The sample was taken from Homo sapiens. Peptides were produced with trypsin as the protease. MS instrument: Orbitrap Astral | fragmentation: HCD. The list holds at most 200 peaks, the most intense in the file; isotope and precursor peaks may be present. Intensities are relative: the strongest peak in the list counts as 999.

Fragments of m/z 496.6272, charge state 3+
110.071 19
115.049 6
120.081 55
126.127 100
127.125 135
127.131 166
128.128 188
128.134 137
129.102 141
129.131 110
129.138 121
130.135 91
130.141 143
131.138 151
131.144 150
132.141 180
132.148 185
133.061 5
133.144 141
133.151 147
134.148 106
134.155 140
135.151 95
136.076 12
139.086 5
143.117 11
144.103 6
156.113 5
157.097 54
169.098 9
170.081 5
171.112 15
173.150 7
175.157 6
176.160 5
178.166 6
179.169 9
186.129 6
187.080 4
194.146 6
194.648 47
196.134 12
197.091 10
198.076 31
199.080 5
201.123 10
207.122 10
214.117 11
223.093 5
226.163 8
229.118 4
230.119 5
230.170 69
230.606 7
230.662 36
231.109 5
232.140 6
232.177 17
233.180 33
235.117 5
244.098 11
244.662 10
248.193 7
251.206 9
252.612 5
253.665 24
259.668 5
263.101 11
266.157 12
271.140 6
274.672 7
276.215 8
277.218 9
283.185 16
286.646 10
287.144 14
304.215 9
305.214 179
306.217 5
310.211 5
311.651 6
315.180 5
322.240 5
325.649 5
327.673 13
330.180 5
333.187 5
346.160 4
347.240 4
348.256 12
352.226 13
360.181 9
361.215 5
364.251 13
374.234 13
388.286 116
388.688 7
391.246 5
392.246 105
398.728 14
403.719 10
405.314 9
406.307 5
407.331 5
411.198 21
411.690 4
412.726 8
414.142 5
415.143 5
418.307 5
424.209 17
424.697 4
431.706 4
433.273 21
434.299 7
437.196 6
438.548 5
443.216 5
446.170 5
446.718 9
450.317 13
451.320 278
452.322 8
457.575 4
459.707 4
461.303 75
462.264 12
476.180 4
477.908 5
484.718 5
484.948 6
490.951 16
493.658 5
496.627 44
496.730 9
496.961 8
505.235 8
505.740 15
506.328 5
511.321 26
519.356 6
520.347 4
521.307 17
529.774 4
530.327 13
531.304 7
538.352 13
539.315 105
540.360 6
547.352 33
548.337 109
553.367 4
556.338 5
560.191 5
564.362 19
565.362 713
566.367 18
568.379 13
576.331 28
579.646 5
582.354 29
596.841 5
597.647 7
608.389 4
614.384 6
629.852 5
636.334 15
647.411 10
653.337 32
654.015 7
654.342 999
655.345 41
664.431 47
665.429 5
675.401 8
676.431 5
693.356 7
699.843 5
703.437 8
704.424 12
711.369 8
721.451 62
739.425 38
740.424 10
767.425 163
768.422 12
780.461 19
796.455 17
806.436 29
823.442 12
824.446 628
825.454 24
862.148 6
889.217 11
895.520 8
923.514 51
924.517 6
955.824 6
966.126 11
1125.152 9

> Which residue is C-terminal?
Lysine, i.e. K.

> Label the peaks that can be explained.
[(451.320, "y1 +K[TMTpro]"), (226.163, "y1^2"), (565.362, "y2 +N"), (283.185, "y2^2"), (664.431, "y3 +V"), (721.451, "y4 +G"), (392.246, "b1 +[TMTpro]-S"), (539.315, "b2 +F"), (654.342, "b3 +D"), (767.425, "b4 +I"), (824.446, "b5 +G"), (923.514, "b6 +V"), (547.352, "y2-18"), (548.337, "y2-17"), (274.672, "y2-17^2"), (703.437, "y4-18"), (704.424, "y4-17"), (521.307, "b2-18"), (636.334, "b3-18"), (806.436, "b5-18"), (364.251, "a1"), (511.321, "a2"), (739.425, "a4"), (796.455, "a5"), (895.520, "a6"), (490.951, "prec-17^3"), (496.627, "prec^3"), (129.102, "GV-28 internal"), (143.117, "IG-28 internal"), (157.097, "GV internal"), (171.112, "IG internal"), (201.123, "DI-28 internal"), (214.117, "VN internal"), (229.118, "DI internal"), (263.101, "FD internal"), (271.140, "GVN internal"), (120.081, "immonium F"), (305.214, "intact tag"), (126.127, "tag reporter"), (127.125, "tag reporter"), (127.131, "tag reporter"), (128.128, "tag reporter"), (128.134, "tag reporter"), (129.131, "tag reporter"), (129.138, "tag reporter"), (130.135, "tag reporter"), (130.141, "tag reporter"), (131.138, "tag reporter"), (131.144, "tag reporter"), (132.141, "tag reporter"), (132.148, "tag reporter"), (133.144, "tag reporter"), (133.151, "tag reporter"), (134.148, "tag reporter"), (134.155, "tag reporter"), (135.151, "tag reporter"), (306.217, "intact tag+i"), (452.322, "y1+i"), (496.961, "prec^3+i"), (566.367, "y2+i"), (655.345, "b3+i"), (665.429, "y3+i"), (740.424, "a4+i"), (768.422, "b4+i"), (825.454, "b5+i"), (924.517, "b6+i")]

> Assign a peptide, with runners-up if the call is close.
[TMTpro]-SFDIGVNK[TMTpro], 99%

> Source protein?
Glycerophosphocholine cholinephosphodiesterase ENPP6 (ENPP6, Q6UWR7), residues 102 to 109.

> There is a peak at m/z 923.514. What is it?
m/z 923.514 represents b6, namely the first 6 residues (SFDIGV), charge 1+.

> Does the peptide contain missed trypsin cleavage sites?
Zero missed sites.

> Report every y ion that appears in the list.
y1, y2, y3 and y4.